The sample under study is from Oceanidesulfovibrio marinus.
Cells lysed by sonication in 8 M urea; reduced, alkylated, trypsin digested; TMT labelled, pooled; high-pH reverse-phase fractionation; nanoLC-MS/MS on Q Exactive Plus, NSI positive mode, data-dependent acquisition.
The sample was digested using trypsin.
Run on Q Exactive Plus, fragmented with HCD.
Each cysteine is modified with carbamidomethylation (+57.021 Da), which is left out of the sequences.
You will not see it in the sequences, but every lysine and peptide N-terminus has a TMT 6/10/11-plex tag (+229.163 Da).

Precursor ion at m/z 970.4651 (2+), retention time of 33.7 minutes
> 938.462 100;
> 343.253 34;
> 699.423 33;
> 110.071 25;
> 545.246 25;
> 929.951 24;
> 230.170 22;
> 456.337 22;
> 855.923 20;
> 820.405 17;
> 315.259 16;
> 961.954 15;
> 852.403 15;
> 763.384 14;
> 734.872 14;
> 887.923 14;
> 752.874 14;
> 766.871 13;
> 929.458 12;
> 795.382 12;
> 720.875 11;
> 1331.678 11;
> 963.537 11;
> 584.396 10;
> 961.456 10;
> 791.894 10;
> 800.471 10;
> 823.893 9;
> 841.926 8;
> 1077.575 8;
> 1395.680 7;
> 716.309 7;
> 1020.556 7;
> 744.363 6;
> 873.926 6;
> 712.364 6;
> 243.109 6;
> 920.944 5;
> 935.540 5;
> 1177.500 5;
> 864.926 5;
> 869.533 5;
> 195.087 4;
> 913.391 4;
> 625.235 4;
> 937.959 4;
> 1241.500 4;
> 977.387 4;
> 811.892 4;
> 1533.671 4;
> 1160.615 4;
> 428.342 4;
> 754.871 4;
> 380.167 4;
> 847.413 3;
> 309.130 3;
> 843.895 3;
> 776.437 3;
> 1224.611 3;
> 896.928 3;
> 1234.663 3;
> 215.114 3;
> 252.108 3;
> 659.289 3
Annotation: 110.071: immonium H, 195.087: internal HG, 230.170: intact tag, 243.109: internal GGGA, 252.108: internal NH, 309.130: internal GNH, 315.259: a1, 343.253: b1, 428.342: a2, 456.337: b2, 545.246: y6, 584.396: b3, 659.289: y7, 699.423: b4, 716.309: y8, 766.871: b12(2+), 795.382: b13(2+), 800.471: b5, 823.893: b14(2+), 843.895: b15-NH3(2+), 852.403: b15(2+), 887.923: b16(2+), 913.391: y11-CH4SO, 935.540: a6, 938.462: p-CH4SO(2+), 961.456: p-H2O(2+), 961.954: p-NH3(2+), 963.537: b6, 977.387: y11, 1020.556: b7, 1077.575: b8, 1160.615: b9-CH4SO, 1177.500: y13-CH4SO, 1224.611: b9, 1241.500: y13, 1331.678: b11-CH4SO, 1395.680: b11, 1533.671: y16-CH4SO
Interpretation: IIQDTYGGM[+15.9949]GNHGGGAF
Match confidence: firm
Elemental formula: C81[13C]4H127N22[15N]O27S
Precursor mass error: +3.1 ppm
Backbone bonds with an ion: 16 of 16
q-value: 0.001
Source protein: S-adenosylmethionine synthase (metK, A0A6P1ZJX8)
Location: 251-267
Peptide ends: one end was not made by the enzyme
Order taken from the database: none